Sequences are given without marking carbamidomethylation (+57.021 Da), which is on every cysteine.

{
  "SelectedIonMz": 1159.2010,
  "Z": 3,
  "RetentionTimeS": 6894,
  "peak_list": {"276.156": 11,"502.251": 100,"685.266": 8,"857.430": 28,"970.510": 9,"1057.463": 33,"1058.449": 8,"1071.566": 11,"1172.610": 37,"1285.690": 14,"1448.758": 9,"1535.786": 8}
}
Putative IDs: {"FGLTEDQHEPPCTNDAQSYLTTINLQPEEK": "90%"}
Mods: only the fixed ones
Formula: C149H227N39O55S
Backbone bonds with an ion: 10 of 29
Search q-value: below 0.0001
Source protein: Clustered mitochondria protein homolog (clu-1, P34466)
Organism: Caenorhabditis elegans
Neutral mass: 3474.581 Da
Residues the ladder does not order: F1-E9, P10-Q17, N24-Q26, P27-E28, E29-K30
Explained peaks: 276.156 y2, 502.251 y4, 857.430 y7, 970.510 y8, 1057.463 b9, 1071.566 y9, 1172.610 y10, 1285.690 y11, 1448.758 y12, 1535.786 y13

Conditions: The biological material was derived from Caenorhabditis elegans. Young adult worms sonicated in PTS buffer; biotinylated proteins enriched on streptavidin agarose; reduced, alkylated, trypsin digested, detergent removed, C18 desalted. Experimental condition: material: whole animals, neuronal proteins labelled by TurboID; genotype: pan-neuronal pkc-1(A160E) gain of function; pan-neuronal TurboID; time: young adult; extract: streptavidin-enriched proteins, total peptides. Peptides were generated by digestion with trypsin. Instrument: Q Exactive HF (fragmentation by HCD).